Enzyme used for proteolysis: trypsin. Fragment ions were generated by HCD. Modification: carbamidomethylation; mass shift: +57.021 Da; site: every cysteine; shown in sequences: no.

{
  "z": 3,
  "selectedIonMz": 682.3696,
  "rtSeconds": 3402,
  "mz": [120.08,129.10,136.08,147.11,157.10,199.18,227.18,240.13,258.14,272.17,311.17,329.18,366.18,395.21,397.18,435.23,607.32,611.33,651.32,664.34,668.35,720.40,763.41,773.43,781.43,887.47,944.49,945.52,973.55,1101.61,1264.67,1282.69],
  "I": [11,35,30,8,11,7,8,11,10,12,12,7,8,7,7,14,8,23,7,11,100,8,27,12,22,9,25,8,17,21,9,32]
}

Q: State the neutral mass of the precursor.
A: 2044.087 Da [(m/z − 1.00728) × 3].

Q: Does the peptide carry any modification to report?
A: Yes. On the peptide: carbamylation on the N-terminus.

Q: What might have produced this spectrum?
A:
1. [Carbamyl]-ITAPTHVPLQYIGPNQPR, probability 99%

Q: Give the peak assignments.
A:
y2 272.17
y5 611.33
y6 668.35
y7 781.43
y8 944.49
y11 1282.69
b1 157.10
b2 258.14
b3 329.18
b6 664.34
b7 763.41
b9 973.55
b10 1101.61
b11 1264.67
b16++ 887.47
y6-NH3 651.32
b2-H2O 240.13
b3-H2O 311.17
a1 129.10
int. GPNQ 397.18
int. PTHV 435.23
immonium Y 136.08

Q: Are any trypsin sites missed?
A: None present.